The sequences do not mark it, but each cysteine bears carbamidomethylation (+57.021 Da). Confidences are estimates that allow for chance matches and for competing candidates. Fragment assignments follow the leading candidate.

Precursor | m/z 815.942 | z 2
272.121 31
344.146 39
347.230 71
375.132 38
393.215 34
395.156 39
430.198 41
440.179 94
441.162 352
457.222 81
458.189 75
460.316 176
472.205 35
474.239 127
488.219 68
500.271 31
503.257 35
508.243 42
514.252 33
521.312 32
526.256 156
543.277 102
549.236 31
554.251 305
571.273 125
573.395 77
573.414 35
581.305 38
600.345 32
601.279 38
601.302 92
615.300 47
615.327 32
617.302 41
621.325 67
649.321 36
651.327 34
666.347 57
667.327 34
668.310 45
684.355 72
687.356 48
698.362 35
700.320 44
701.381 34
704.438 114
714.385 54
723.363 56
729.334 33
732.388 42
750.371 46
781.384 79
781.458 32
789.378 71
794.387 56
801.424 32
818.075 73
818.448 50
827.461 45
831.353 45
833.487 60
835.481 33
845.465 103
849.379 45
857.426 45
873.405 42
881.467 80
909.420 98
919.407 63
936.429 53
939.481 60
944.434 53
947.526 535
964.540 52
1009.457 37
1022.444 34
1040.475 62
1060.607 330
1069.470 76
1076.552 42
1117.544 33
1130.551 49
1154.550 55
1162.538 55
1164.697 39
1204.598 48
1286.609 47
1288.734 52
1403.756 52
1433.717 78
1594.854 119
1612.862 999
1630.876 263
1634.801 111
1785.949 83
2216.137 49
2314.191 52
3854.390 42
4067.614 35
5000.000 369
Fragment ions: {"347.230": "y3", "460.316": "y4", "573.395": "y5", "704.438": "y6", "833.487": "y7", "947.526": "y8", "1060.607": "y9", "1288.734": "y11", "1403.756": "y12", "458.189": "b4", "571.273": "b5", "684.355": "b6", "440.179": "b4-H2O", "441.162": "b4-NH3", "554.251": "b5-NH3", "666.347": "b6-H2O", "667.327": "b6-NH3", "781.384": "b7-NH3", "909.420": "b8-H2O", "1040.475": "b9-H2O", "1154.550": "b10-NH3", "543.277": "a5", "1630.876": "p", "344.146": "DDL internal", "375.132": "NEM internal", "488.219": "INEM internal"}
What it could be:
#1 QVDDLINEMLLISK: very strong, 99%
Elemental formula: C71H123N17O24S
Matched intensity: 40%
Bond coverage: 10 of 13
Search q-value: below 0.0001
Precursor neutral mass: 1629.869 Da

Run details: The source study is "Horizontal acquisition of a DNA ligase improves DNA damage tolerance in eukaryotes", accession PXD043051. The biological material was derived from Adineta vaga. Sample details: material: whole animal soluble protein extract. Cleavage enzyme: trypsin. Spectra from timsTOF Pro.